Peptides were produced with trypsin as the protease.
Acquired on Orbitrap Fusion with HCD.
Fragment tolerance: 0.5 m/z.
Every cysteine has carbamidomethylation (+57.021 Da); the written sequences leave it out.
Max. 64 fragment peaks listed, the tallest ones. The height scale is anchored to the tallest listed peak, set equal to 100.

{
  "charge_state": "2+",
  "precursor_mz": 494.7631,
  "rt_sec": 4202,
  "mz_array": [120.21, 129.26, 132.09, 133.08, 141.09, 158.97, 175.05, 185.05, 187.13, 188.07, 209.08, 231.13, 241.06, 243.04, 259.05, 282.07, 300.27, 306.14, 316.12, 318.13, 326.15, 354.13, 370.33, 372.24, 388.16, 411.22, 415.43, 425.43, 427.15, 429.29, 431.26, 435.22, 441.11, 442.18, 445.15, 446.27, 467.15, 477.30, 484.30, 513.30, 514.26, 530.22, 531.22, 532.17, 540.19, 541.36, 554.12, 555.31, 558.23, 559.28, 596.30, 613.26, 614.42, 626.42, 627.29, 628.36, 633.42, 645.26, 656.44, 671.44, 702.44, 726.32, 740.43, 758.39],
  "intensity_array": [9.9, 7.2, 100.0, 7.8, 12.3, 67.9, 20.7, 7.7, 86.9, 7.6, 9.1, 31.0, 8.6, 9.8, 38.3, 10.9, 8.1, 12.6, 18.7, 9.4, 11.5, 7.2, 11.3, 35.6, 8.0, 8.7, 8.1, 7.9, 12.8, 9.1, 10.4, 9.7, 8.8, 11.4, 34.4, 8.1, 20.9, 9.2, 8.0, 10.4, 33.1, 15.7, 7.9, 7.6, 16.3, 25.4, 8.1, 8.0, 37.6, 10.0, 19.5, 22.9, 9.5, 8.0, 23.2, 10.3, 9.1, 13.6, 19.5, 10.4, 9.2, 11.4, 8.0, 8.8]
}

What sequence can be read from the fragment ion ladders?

Precursor m/z 494.7631 at 2+ works out to 987.512 Da neutral mass.

y series from the C-terminal end, starting value H2O + H+ (19.018):
y1 132.09: +113.07 = L/I
y2 231.13: +99.04 = V
y3 318.13: +87.00 = S
y4 431.26: +113.13 = L/I
The last y ion falls 557.26 short of MH+, which corresponds to a gap that this step does not resolve

b ions in order from the N-terminus, measured from a proton (1.007):
b ion 187.13: +186.12 = a gap (could be W, or A + D, or E + G, or S + V, in either order)
b ion 316.12: +128.99 = E
b ion 445.15: +129.03 = E
b ion 558.23: +113.08 = L/I
b ion 758.39: +200.16 = a gap (could be A + E, or L/I + S, or T + V, in either order)
Gap between the last b ion and the whole peptide (MH+, less water): 212.12 = a gap (could be D + P, or L/I + V, in either order)

That gives <gap 186.12>EELLSVL; these steps do not settle the rest. Mass does not tell L from I, so L stands for either.

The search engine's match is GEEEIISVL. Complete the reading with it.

- GE: calculated 186.064, observed 186.12
Calculated mass 987.512 Da; observed 987.512 Da.

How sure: 99%
Matched peaks:
y1	132.09
y2	231.13
y3	318.13
y4	431.26
b2	187.13
b3	316.12
b4	445.15
b5	558.23
b7	758.39
b4-H2O	427.15
b5-H2O	540.19
b7-H2O	740.43
a2	158.97
b4 iso1	446.27
b5 iso1	559.28